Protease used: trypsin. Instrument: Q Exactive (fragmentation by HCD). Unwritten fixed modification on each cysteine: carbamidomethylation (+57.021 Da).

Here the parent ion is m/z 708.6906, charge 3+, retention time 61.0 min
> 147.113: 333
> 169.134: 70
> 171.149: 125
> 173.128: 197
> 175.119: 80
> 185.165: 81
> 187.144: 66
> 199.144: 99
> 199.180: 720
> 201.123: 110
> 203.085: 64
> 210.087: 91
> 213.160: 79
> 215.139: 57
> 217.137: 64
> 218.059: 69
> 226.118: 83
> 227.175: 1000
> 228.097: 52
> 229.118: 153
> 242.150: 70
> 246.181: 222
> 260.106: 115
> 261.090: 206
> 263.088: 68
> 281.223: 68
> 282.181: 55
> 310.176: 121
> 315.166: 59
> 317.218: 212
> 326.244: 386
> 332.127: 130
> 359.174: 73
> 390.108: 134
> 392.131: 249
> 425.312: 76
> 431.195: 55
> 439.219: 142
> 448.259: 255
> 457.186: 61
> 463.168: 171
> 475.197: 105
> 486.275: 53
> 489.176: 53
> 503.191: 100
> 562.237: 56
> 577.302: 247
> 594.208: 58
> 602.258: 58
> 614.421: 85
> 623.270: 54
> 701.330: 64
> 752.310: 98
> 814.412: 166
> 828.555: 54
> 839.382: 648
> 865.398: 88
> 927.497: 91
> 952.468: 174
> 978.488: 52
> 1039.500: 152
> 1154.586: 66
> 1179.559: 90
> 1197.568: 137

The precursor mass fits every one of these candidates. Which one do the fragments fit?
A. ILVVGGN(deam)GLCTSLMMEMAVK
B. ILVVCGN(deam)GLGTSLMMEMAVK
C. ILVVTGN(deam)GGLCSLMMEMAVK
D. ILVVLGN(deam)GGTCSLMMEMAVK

The answer is B. Matched b and y ions per candidate: 11 for A, 14 for B, 11 for C and 11 for D.

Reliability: 95%
Peak annotations: y1 (147.11), y2 (246.18), y3 (317.22), y4 (448.26), y5 (577.30), y7 (839.38), y8 (952.47), y9 (1039.50), y11 (1197.57), b2 (227.18), b3 (326.24), b4 (425.31), b8 (814.41), b9 (927.50), y11-H2O (1179.56), b12-H2O (1154.59), a2 (199.18), VV-CO internal (171.15), SL-CO internal (173.13), LV-CO internal (185.17), VV internal (199.14), SL internal (201.12), MA internal (203.09), LV internal (213.16), CG internal (218.06), VC internal (260.11), ME internal (261.09), MM internal (263.09), EMA internal (332.13), VVC internal (359.17), CGN(deam)G internal (390.11), MME internal (392.13), EMAV internal (431.20), MEMA internal (463.17)